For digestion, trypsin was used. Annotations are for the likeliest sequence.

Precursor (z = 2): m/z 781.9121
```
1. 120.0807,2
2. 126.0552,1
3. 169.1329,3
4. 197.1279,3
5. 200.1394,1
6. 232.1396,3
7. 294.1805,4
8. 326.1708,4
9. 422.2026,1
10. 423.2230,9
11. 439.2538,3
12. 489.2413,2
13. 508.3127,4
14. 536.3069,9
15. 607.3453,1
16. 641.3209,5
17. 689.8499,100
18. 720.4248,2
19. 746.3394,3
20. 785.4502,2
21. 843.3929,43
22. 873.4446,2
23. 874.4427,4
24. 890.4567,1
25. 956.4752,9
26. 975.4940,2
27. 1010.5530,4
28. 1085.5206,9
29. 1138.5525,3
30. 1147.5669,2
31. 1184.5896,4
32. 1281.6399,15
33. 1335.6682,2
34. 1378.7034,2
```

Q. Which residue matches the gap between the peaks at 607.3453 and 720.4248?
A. The gap equals 113.0795 and corresponds to leucine or isoleucine (L/I), which has a residue mass of 113.0841.

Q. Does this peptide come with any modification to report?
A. No, there is none to report.

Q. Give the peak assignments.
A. 232.1396 is y2; 489.2413 is y5; 746.3394 is y8; 843.3929 is y9; 422.2026 is y9²⁺; 956.4752 is y10; 1085.5206 is y11; 1184.5896 is y12; 1281.6399 is y13; 641.3209 is y13²⁺; 1378.7034 is y14; 689.8499 is y14²⁺; 607.3453 is b6; 720.4248 is b7; 169.1329 is internal-PV-CO; 197.1279 is internal-PV; 294.1805 is internal-PPV; 326.1708 is internal-PVE; 423.2230 is internal-PPVE; 439.2538 is internal-PVEL; 536.3069 is internal-PPVEL

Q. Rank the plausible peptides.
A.
#1 LAPPVELPGAEAGEGR | 99%